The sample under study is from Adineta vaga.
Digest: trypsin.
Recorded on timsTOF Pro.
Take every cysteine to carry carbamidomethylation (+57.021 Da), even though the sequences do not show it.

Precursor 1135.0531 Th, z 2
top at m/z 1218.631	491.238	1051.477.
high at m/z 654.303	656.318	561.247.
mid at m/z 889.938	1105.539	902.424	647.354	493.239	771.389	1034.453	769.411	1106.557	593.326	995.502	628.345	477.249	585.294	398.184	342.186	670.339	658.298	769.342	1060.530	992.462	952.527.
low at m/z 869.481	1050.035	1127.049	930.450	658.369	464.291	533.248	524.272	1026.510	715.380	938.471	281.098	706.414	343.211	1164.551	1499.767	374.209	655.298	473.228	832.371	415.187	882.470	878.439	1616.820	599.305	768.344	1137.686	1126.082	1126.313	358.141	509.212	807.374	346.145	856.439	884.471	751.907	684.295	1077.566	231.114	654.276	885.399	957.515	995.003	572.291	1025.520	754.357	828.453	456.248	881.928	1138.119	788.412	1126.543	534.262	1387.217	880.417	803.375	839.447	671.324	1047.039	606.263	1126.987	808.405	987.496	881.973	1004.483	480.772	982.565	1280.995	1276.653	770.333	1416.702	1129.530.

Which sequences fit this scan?
HEPIGICGQIIPWNYPIMM (prob. 99%)

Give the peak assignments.
281.098 = y2, 342.186 = internal-PIM, 346.145 = b3-H2O, 374.209 = internal-YPI, 398.184 = internal-PWN, 473.228 = y4-H2O, 477.249 = b4, 491.238 = y4, 534.262 = b5, 561.247 = internal-PWNY, 647.354 = b6, 654.303 = y5, 658.298 = internal-PWNYP, 768.344 = y6, 807.374 = b7, 808.405 = b14++, 889.938 = b15++, 938.471 = b16++, 992.462 = b9, 995.003 = b17++, 1034.453 = y8-NH3, 1051.477 = y8, 1060.530 = b18++, 1105.539 = b10, 1126.543 = p-NH3++, 1127.049 = p-NH3++ isotope, 1164.551 = y9, 1218.631 = b11